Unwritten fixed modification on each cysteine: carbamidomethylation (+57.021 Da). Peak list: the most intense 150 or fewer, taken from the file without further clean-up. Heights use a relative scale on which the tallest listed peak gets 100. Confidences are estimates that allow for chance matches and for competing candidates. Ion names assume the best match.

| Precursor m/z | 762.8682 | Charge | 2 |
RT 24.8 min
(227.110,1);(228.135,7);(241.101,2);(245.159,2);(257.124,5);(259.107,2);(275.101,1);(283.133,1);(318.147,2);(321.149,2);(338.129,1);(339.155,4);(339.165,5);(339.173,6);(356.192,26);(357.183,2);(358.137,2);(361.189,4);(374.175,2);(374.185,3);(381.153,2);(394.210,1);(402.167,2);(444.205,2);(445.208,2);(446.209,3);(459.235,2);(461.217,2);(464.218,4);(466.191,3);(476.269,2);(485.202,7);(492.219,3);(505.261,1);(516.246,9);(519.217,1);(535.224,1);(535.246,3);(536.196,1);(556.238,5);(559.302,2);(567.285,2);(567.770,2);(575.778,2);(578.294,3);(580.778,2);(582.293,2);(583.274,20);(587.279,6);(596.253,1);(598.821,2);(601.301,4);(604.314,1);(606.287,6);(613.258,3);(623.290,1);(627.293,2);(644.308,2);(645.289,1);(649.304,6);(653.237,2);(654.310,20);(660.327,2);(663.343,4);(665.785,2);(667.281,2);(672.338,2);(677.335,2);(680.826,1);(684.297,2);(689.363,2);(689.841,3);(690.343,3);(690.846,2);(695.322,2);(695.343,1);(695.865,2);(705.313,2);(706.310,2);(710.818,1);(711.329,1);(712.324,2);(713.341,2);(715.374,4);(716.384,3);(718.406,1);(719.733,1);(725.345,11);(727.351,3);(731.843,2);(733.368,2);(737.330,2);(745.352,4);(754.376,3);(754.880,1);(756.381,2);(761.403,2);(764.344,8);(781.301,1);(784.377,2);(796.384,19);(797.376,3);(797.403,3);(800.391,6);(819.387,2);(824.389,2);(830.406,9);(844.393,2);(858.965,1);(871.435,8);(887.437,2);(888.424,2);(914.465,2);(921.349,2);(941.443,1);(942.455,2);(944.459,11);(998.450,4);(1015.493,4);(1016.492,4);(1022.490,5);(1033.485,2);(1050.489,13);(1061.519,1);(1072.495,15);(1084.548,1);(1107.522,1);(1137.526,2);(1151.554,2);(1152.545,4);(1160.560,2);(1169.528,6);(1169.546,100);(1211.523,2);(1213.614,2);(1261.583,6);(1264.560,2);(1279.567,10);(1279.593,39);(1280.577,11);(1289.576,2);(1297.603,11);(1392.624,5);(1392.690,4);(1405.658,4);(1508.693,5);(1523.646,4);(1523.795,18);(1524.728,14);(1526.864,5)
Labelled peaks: 283.133 is y2 +YT; 583.274 is y5 +KDG; 654.310 is y6 +A; 725.345 is y7 +A; 796.384 is y8 +A; 1072.495 is y10 +EF; 1169.546 is y11 +P; 1297.603 is y12 +Q; 649.304 is y12++; 713.341 is y13++ +Q; 228.135 is b2 +VQ; 356.192 is b3 +Q; 582.293 is b5 +PE; 800.391 is b7 +FA; 871.435 is b8 +A; 942.455 is b9 +A; 1405.658 is b13; 1151.554 is y11-H2O; 1279.593 is y12-H2O; 1280.577 is y12-NH3; 339.165 is b3-NH3; 712.324 is b6-NH3; 1524.728 is parent; 257.124 is internal-QQ; 361.189 is internal-FAAA; 445.208 is internal-PEFA; 516.246 is internal-PEFAA; 587.279 is internal-PEFAAA
Candidate peptides:
* VQQPEFAAAKDGYT (99%)
Mods: none | Formula: C68H101N17O23 | Intensity explained: 50% | Bonds covered: 11 of 13 | Protein match: Isocitrate lyase (aceA, P0A9G6) | Location: 382-395 | Peptide ends: one end was not made by the enzyme | Stretches of unproven order: K10-G12

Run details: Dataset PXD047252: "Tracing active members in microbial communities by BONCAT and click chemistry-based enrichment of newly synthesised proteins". The study's record names Saccharomyces cerevisiae and Escherichia coli str. K-12 substr. W3110. The study develops a workflow to enrich newly synthesised proteins labelled by BONCAT (azidohomoalanine) using click chemistry and streptavidin affinity capture for metaproteomics. It was tested on a mixture of AHA-labelled E. coli shifted from glucose to lactose and unlabelled yeast. It was then applied to a laboratory biogas reactor community shifted from glucose to ethanol. The sample: extract: newly synthesised protein eluate (amino acid-blocked streptavidin beads). Protease used: trypsin. Instrument: Bruker Daltonics timsTOF series.